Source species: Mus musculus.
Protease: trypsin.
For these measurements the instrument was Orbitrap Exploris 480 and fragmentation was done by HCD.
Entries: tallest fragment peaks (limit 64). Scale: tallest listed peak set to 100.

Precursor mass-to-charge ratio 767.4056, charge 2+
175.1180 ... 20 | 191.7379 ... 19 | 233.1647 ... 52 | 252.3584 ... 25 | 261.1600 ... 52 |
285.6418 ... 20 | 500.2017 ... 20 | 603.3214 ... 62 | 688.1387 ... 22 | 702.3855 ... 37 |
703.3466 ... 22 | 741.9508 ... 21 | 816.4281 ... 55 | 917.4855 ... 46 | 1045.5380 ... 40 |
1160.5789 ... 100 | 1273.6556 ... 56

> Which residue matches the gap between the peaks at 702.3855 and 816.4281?
The interval measures 114.0426 and matches asparagine (N), residue mass 114.0429.

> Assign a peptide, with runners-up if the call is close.
- FILDQTNVSAAAQR, probability 99%

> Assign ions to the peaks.
175.1180	y1
233.1647	a2
261.1600	b2
603.3214	y6
702.3855	y7
816.4281	y8
917.4855	y9
1045.5380	y10
1160.5789	b11
1273.6556	y12